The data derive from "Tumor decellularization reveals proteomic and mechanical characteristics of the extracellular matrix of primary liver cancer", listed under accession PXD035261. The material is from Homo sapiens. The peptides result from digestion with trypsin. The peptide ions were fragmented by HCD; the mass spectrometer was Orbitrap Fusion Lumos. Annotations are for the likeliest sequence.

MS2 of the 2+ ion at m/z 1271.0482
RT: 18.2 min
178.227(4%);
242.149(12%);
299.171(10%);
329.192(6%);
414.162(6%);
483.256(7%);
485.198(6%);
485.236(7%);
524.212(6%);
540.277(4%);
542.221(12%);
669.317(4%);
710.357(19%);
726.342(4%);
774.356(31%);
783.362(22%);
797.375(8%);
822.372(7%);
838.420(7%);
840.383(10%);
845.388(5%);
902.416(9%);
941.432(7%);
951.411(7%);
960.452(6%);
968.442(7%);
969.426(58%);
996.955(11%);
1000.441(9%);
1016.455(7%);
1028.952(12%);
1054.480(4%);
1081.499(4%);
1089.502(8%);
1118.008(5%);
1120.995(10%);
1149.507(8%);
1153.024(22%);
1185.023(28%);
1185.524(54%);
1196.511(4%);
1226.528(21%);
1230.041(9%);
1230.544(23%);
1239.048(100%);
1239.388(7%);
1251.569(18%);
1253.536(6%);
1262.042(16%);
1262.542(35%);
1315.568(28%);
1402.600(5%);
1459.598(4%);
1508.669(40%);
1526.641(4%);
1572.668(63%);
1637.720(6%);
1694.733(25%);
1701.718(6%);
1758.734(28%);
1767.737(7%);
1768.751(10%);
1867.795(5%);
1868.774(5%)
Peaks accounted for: 242.15 P[Oxidation]K internal, 299.17 GP[Oxidation]K internal, 329.19 y3, 414.16 b5, 483.26 P[Oxidation]AGP[Oxidation]K internal, 485.20 b6, 524.21 b7-H2O, 540.28 P[Oxidation]AGP[Oxidation]KG internal, 542.22 b7, 710.36 y7-CH4SO, 774.36 y7, 783.36 b9, 822.37 b10-H2O, 838.42 y9-CH4SO, 840.38 b10, 845.39 y8, 902.42 y9, 941.43 a11, 951.41 b11-H2O, 968.44 y20-CH4SO 2+, 969.43 b11, 996.96 y21-CH4SO 2+, 1000.44 y20 2+, 1016.46 y10, 1028.95 y21 2+, 1081.50 y11-CH4SO, 1121.00 y23 2+, 1149.51 y24 2+, 1153.02 y25-CH4SO 2+, 1185.02 y25 2+, 1185.52 y25 2+ isotope, 1226.53 b14, 1239.05 precursor-CH4SO 2+, 1251.57 y13-CH4SO, 1262.04 precursor-H2O 2+, 1262.54 precursor-NH3 2+, 1315.57 y13, 1402.60 y14, 1508.67 y16-CH4SO, 1572.67 y16, 1637.72 y17-CH4SO, 1694.73 y18-CH4SO, 1701.72 y17, 1758.73 y18, 1767.74 b20, 1768.75 b20 isotope
Match: GDAGP[Oxidation]AGP[Oxidation]KGEP[Oxidation]GSP[Oxidation]GENGAP[Oxidation]GQM[Oxidation]GPR, 70%